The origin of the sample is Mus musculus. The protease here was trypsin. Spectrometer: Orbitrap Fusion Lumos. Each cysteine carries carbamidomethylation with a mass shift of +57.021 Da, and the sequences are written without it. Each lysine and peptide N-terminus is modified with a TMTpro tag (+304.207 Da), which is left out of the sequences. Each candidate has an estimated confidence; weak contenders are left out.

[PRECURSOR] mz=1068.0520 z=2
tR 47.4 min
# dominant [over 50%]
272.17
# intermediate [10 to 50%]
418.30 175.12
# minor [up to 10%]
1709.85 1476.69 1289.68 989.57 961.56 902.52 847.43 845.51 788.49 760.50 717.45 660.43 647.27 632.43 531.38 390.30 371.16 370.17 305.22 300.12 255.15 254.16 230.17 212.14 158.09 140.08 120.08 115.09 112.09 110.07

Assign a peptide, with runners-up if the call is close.
LLEGAGGSPSDAFEIDPR - 99%

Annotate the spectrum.
272.17 = y(2), 175.12 = y(1), 418.30 = b(1), 255.15 = y(2)-17, 390.30 = a(1), 305.22 = intact tag, 531.38 = b(2), 660.43 = b(3), 847.43 = y(7), 788.49 = b(5), 254.16 = y(2)-18, 717.45 = b(4), 989.57 = b(8), 902.52 = b(7), 300.12 = internal-PSD, 158.09 = y(1)-17, 112.09 = imm R-17, 845.51 = b(6), 371.16 = internal-PSDA, 961.56 = a(8), 370.17 = y(3)-17, 632.43 = a(3), 120.08 = imm F, 647.27 = internal-PSDAFE

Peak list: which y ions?
y1, y2 and y7.

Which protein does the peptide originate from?
Cadherin EGF LAG seven-pass G-type receptor 2 (Celsr2, Q9R0M0), residues 328 to 345.

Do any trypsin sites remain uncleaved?
No, none.